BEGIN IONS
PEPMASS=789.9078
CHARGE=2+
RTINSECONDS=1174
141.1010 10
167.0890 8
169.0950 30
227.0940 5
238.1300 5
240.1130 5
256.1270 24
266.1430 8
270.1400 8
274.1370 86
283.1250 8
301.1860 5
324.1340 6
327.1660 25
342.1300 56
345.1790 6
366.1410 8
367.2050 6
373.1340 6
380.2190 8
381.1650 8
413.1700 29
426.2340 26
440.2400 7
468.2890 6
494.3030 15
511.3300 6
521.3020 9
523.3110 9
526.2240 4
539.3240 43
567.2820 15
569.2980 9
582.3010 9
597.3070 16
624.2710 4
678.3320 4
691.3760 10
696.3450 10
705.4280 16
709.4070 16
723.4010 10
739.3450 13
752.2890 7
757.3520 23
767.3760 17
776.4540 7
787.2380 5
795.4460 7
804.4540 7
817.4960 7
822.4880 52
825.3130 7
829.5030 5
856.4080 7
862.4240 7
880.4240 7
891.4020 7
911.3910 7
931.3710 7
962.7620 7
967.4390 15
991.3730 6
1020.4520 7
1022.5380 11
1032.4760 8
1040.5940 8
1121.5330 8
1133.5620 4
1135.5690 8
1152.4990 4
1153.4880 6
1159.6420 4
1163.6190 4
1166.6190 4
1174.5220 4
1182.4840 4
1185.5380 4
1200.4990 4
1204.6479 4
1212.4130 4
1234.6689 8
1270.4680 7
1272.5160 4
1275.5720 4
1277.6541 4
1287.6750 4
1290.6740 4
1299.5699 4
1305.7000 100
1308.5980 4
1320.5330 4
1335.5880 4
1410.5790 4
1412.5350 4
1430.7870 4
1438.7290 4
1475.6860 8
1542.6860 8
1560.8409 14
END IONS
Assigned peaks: 274.1370 is y3+ +PAS; 345.1790 is y4+ +A; 757.3520 is y8+; 856.4080 is y9+ +V; 440.2400 is b5+; 539.3240 is b6+ +V; 723.4010 is b8+ +PS; 822.4880 is b9+ +V; 1163.6190 is b12+ +PED; 1234.6689 is b13+ +A; 1305.7000 is b14+ +A; 256.1270 is y3-H2O+; 327.1660 is y4-H2O+; 739.3450 is y8-H2O+; 1121.5330 is y12-H2O+; 521.3020 is b6-H2O+; 705.4280 is b8-H2O+; 804.4540 is b9-H2O+; 1287.6750 is b14-H2O+; 511.3300 is a6+; 342.1300 is int(PED); 413.1700 is int(PEDA); 426.2340 is int(PGTAV)
Sequences that fit:
- LPGTAVPSVPEDAAPAS [0.90]
Calculated mass: 1577.7937 Da | Share of listed intensity explained: 50% | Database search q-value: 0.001 | From protein: Solute carrier family 12 member 2 (SLC12A2, P55011) | Neutral mass: 1577.801 Da

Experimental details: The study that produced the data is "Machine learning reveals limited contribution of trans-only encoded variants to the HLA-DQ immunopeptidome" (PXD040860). organism=Homo sapiens. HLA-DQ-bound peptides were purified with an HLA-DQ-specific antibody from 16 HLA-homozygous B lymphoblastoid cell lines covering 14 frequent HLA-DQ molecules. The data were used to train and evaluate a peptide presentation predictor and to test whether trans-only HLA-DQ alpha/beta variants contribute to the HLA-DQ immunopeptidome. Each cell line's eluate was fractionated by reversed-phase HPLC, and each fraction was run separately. Conditions of this sample: run type: fraction series; strain: IHW09093; material: HLA-homozygous B lymphoblastoid cells; medium: RPMI with 15% fetal bovine serum and sodium pyruvate; extract: HLA-DQ-bound peptides (SPVL3 antibody affinity eluate); fraction: RP-HPLC fraction 20. These peptides were analyzed without prior protease digestion. Spectrometer: TripleTOF 5600.